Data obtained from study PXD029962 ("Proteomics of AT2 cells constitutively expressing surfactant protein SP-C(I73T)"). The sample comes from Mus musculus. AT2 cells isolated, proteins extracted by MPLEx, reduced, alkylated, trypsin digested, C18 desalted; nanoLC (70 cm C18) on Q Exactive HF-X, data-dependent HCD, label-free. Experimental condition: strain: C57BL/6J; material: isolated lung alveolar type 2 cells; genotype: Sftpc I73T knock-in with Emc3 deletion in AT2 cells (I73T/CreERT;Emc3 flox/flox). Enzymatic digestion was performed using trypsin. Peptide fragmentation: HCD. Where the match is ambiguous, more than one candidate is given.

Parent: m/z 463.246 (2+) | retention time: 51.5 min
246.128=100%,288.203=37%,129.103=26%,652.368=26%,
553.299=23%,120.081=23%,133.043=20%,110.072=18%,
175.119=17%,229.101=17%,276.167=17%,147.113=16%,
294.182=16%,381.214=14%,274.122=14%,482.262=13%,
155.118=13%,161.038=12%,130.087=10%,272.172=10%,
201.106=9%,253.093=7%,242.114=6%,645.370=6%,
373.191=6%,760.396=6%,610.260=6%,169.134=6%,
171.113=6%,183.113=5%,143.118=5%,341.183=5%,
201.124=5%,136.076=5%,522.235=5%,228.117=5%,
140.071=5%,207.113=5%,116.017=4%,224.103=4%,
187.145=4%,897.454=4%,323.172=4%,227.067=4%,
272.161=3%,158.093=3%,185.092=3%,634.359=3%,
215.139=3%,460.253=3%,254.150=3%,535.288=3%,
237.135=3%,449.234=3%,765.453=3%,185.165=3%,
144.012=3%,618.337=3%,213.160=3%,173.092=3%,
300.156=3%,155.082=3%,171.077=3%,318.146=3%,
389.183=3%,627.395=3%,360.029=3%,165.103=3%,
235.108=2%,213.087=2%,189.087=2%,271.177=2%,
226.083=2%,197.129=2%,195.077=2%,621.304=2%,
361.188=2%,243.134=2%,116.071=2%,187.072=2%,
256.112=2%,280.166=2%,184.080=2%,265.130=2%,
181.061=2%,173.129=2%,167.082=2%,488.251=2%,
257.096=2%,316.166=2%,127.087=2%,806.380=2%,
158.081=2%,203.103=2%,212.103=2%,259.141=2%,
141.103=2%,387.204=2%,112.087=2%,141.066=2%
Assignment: C[Carbamidomethyl]LVATSFK, probability 99%
Modified residues: carbamidomethylation on C1
Elemental formula: C41H68N10O12S
Theoretical neutral mass: 924.4739 Da
Cleavages seen: 7 of 7
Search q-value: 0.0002
Protein match: Phospholipid-transporting ATPase ABCA3 (Abca3, Q8R420)
Fragment matches:
120.081	imm. F
129.103	y1-H2O
130.087	y1-NH3
133.043	a1
143.118	internal VA-CO
147.113	y1
155.082	internal AT-H2O
171.077	internal TS-H2O
171.113	internal VA
173.092	internal AT
185.165	internal LV-CO
189.087	internal TS
207.113	internal SF-CO
213.160	internal LV
235.108	internal SF
246.128	a2
254.150	internal VAT-H2O
256.112	b2-H2O
272.161	internal VAT
274.122	b2
294.182	y2
373.191	b3
381.214	y3
482.262	y4
535.288	y5-H2O
553.299	y5
634.359	y6-H2O
652.368	y6
765.453	y7
Looks chimeric with: ETLEDGLPVHDGKGDIR (4+, m/z 463.49): y1 175.119, y2 288.203, y4 460.253, y6 645.370, y7 760.396, y8 897.454